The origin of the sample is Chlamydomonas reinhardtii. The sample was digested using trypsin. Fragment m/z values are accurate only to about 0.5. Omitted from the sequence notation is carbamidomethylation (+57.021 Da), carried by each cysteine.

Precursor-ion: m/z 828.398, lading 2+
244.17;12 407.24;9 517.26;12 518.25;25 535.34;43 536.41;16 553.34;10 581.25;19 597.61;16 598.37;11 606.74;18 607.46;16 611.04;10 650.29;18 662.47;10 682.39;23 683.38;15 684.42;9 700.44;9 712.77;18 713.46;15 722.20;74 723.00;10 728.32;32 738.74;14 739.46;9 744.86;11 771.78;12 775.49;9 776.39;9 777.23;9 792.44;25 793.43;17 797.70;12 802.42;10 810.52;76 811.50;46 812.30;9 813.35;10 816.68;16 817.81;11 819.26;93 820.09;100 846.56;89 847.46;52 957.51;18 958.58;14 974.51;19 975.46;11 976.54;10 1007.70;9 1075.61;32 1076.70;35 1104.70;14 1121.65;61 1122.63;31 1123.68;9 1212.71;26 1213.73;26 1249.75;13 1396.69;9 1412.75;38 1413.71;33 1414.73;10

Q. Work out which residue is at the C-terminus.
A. K (lysine).

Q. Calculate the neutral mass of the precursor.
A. Neutral mass = 2 × (m/z − 1.00728) = 1654.781 Da.

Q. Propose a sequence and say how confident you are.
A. NVTEHTQPVDQYPK
Conf.: near certain, 99%

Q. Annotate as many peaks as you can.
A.
819.26	p-H2O²⁺
846.56	y7
810.52	b7
722.20	y12²⁺
1121.65	b10
847.46	y7 M+1
811.50	b7 M+1
535.34	y4
1412.75	b12
1413.71	b12 M+1
1075.61	y9
1122.63	b10 M+1
1212.71	y10
792.44	b7-H2O
518.25	y4-NH3
682.39	b6
974.51	y8
581.25	b5
957.51	y8-NH3
650.29	y5
536.41	y4 M+1
1104.70	b10-NH3
958.58	y8-NH3 M+1
1249.75	b11
517.26	y4-H2O
244.17	y2
771.78	y13²⁺
975.46	y8 M+1
553.34	a5
407.24	y3

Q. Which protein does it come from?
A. Uncharacterized protein (CHLRE_09g405950v5, A8J823), residues 61 to 74.